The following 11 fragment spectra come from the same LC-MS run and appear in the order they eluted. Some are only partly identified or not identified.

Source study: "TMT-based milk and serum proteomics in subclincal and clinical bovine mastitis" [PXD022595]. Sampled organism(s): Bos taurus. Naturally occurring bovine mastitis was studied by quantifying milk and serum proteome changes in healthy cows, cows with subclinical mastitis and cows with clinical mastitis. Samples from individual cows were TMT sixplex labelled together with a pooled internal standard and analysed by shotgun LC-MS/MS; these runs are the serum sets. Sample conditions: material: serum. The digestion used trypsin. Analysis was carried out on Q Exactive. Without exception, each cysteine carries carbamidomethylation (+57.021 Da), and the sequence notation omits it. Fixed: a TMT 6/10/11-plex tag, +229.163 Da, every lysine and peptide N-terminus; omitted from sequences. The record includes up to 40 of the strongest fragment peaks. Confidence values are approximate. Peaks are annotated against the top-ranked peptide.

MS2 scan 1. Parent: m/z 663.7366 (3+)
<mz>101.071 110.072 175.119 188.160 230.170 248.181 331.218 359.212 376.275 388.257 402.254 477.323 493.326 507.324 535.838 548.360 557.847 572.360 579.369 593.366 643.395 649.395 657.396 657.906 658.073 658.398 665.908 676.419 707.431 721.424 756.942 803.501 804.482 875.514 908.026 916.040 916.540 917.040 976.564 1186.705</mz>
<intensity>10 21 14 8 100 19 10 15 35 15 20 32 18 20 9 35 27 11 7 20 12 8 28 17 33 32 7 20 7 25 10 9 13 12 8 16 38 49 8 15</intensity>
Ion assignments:
* 376.275 = y(1)
* 477.323 = y(2)
* 548.360 = y(3)
* 676.419 = y(4)
* 804.482 = y(5)
* 875.514 = y(6)
* 976.564 = y(7)
* 1186.705 = y(9)
* 359.212 = b(1)
* 803.501 = b(3)
* 402.254 = b(3)^2+
* 507.324 = b(5)^2+
* 557.847 = b(6)^2+
* 593.366 = b(7)^2+
* 657.396 = b(8)^2+
* 721.424 = b(9)^2+
* 756.942 = b(10)^2+
* 331.218 = a(1)
* 101.071 = imm. Q
* 230.170 = tag ion
Candidate: ESKPLTAQQATK
Certainty: 0.99
Alternatives: none close

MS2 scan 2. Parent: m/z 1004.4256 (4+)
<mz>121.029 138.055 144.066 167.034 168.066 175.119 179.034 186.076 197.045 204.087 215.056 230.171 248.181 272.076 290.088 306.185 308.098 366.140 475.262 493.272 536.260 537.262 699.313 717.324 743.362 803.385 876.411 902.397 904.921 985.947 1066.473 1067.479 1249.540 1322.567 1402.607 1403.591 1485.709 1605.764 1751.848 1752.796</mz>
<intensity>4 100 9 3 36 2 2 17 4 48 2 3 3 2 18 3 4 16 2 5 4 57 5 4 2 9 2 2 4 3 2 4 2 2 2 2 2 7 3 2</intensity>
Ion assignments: no assignments
Candidate: no peptide assigned

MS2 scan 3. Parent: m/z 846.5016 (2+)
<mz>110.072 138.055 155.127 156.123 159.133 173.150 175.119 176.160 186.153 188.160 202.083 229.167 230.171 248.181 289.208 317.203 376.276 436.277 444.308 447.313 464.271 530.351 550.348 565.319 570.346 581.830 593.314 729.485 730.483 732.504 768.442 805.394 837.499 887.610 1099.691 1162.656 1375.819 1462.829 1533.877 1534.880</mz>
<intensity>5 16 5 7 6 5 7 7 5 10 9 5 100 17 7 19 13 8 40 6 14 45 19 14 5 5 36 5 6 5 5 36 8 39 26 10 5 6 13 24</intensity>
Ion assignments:
* 376.276 = y(1)
* 530.351 = y(3)
* 887.610 = y(4)
* 444.308 = y(4)^2+
* 1099.691 = y(6)
* 550.348 = y(6)^2+
* 317.203 = b(1)
* 464.271 = b(2)
* 593.314 = b(3)
* 805.394 = b(5)
* 1162.656 = b(6)
* 581.830 = b(6)^2+
* 289.208 = a(1)
* 436.277 = a(2)
* 565.319 = a(3)
* 837.499 = parent-H2O^2+
* 570.346 = int PDK
* 230.171 = tag ion
Candidate: SFEPDKPGK
Certainty: 0.99
Alternatives: none close

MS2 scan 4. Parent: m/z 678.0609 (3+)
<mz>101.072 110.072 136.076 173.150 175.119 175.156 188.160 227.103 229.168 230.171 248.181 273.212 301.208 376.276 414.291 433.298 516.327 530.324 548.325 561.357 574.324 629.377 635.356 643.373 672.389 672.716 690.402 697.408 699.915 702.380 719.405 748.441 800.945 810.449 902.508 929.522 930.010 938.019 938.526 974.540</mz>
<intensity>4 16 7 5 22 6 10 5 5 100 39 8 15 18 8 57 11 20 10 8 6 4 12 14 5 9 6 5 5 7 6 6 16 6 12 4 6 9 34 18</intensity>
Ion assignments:
* 376.276 = y(1)
* 433.298 = y(2)
* 301.208 = b(1)
* 414.291 = b(2)
* 574.324 = b(3)
* 702.380 = b(4)
* 530.324 = b(5)^2+
* 643.373 = b(7)^2+
* 699.915 = b(8)^2+
* 800.945 = y(10)-H2O^2+
* 273.212 = a(1)
* 672.389 = parent-NH3^3+
* 101.072 = imm. Q
* 230.171 = tag ion
Candidate: ALCQKPEISNGK
Certainty: 0.90
Alternatives: none close

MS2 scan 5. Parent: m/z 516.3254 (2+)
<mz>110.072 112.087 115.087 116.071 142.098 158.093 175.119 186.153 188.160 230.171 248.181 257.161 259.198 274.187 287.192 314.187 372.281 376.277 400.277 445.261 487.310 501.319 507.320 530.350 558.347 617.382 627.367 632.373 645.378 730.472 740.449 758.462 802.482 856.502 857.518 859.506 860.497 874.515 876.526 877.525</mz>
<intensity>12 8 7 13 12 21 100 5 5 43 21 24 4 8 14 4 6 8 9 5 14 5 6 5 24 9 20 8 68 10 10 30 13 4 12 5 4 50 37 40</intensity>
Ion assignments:
* 175.119 = y(1)
* 274.187 = y(2)
* 558.347 = b(3)
* 645.378 = b(4)
* 758.462 = b(5)
* 158.093 = y(1)-NH3
* 257.161 = y(2)-NH3
* 627.367 = b(4)-H2O
* 740.449 = b(5)-H2O
* 530.350 = a(3)
* 617.382 = a(4)
* 730.472 = a(5)
* 507.320 = parent-H2O^2+
* 112.087 = imm. R-NH3
* 230.171 = tag ion
Candidate: QLSSLVR
Certainty: 0.25
Alternatives: QISSLVR, 0.25
Mass alone cannot separate the I and L versions.

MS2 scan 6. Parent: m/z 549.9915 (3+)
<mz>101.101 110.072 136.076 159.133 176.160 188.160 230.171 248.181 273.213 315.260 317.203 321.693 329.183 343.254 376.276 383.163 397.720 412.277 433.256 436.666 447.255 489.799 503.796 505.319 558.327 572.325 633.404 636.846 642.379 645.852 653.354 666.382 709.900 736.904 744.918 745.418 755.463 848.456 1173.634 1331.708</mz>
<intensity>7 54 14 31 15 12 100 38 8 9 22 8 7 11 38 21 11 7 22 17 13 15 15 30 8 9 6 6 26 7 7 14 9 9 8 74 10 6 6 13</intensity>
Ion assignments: no assignments
Candidate: not identified

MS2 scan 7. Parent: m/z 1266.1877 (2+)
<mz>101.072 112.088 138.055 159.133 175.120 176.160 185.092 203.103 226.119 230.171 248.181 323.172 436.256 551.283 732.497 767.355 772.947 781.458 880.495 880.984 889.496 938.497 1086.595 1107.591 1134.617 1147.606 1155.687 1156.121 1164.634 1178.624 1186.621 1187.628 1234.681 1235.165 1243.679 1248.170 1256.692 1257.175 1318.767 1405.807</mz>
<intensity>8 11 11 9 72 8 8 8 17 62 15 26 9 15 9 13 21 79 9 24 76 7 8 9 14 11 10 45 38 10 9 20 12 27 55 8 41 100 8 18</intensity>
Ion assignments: no assignments
Candidate: no confident match

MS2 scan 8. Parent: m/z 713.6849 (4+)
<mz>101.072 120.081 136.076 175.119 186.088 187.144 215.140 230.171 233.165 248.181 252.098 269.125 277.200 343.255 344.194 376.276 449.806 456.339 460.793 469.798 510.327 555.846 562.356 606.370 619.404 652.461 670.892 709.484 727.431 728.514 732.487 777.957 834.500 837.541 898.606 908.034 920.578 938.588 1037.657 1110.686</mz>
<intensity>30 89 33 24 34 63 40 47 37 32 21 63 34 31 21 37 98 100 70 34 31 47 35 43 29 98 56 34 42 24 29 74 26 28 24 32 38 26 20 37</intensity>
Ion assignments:
* 175.119 = y(1)
* 898.606 = y(6)
* 449.806 = y(6)^2+
* 1110.686 = y(8)
* 555.846 = y(8)^2+
* 606.370 = y(9)^2+
* 670.892 = y(10)^2+
* 727.431 = y(11)^2+
* 777.957 = y(12)^2+
* 834.500 = y(13)^2+
* 908.034 = y(14)^2+
* 343.255 = b(1)
* 456.339 = b(2)
* 652.461 = b(4)
* 709.484 = b(5)
* 837.541 = b(6)
* 938.588 = b(7)
* 1037.657 = b(8)
* 920.578 = b(7)-H2O
* 186.088 = int GQ
* 187.144 = int IT-CO
* 215.140 = int IT
* 101.072 = imm. Q
* 120.081 = imm. F
* 230.171 = tag ion
Candidate: LLPVGQTVFITIETPDGIPVKR
Certainty: 0.99
Alternatives: none close

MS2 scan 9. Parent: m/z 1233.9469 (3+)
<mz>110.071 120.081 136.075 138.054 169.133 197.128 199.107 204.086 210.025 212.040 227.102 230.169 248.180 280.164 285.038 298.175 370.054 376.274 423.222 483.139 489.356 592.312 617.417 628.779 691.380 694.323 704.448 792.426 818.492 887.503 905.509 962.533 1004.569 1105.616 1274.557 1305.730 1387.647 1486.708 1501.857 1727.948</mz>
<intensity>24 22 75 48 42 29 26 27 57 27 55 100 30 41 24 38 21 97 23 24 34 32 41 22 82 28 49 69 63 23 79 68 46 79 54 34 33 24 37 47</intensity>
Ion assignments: no assignments
Candidate: unknown

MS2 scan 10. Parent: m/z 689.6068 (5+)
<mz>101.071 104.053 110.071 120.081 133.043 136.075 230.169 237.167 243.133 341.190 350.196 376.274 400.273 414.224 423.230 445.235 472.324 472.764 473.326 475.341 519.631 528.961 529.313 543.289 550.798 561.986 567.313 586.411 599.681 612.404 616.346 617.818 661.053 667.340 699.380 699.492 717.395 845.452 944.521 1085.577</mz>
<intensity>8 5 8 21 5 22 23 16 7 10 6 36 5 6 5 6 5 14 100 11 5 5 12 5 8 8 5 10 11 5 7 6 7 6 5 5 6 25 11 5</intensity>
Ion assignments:
* 376.274 = y(1)
* 473.326 = y(2)
* 237.167 = y(2)^2+
* 586.411 = y(3)
* 699.492 = y(4)
* 400.273 = b(2)
* 529.313 = b(3)
* 616.346 = b(4)
* 717.395 = b(5)
* 845.452 = b(6)
* 944.521 = b(7)
* 699.380 = b(5)-H2O
* 243.133 = int LE
* 101.071 = imm. Q
* 104.053 = imm. M
* 120.081 = imm. F
* 230.169 = tag ion
Candidate: VAESTQVLELPFKGDDITMVLILPK
Certainty: 0.90
Alternatives: none close

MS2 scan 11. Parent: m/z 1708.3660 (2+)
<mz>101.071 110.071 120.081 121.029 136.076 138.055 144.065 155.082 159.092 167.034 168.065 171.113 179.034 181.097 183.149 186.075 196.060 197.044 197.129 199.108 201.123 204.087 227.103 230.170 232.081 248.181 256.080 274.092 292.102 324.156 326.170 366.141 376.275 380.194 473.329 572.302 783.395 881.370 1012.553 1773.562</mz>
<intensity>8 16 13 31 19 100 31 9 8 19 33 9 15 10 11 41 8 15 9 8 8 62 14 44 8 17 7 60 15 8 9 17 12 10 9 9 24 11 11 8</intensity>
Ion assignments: no assignments
Candidate: no confident match